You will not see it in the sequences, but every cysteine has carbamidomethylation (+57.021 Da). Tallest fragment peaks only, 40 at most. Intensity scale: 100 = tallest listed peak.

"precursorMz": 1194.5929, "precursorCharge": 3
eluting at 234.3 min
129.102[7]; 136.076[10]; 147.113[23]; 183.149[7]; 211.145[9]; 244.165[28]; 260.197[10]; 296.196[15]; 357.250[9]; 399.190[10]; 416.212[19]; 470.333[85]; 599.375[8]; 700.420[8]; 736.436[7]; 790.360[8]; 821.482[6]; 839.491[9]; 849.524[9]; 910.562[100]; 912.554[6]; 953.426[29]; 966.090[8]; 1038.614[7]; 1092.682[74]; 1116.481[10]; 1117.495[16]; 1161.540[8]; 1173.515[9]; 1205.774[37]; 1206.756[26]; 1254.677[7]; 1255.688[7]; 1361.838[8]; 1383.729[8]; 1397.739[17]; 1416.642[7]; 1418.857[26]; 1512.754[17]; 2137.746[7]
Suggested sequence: YYPTAEEVYGPEVETIVQEEDTQPLTEPIIK at M+1
Assignment confidence: 0.90
Mods: none; Molecular formula: C162H246N34O57; Monoisotopic mass: 3579.7396 Da; Share of listed intensity explained: 51%; Cleavages seen: 13 of 30; From protein: 116 kDa U5 small nuclear ribonucleoprotein component (EFTUD2, Q15029); Taxon: Homo sapiens; Neutral mass: 3580.757 Da (M+1 peak)
Peak identities: 147.113 -> y1, 260.197 -> y2, 470.333 -> y4, 599.375 -> y5, 700.420 -> y6, 910.562 -> y8, 1038.614 -> y9, 1254.677 -> y11, 1383.729 -> y12, 1512.754 -> y13, 953.426 -> b8, 1116.481 -> b9, 1173.515 -> b10, 129.102 -> y1-H2O, 183.149 -> internal-PL-CO, 211.145 -> internal-PL, 399.190 -> internal-PTAE, 136.076 -> imm(Y), 1255.688 -> y11 13C

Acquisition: Sample: Homo sapiens. Experimental condition: material: cell line; strain: SKOV3IP1. Proteolysis was carried out with trypsin. Ion dissociation was performed by HCD.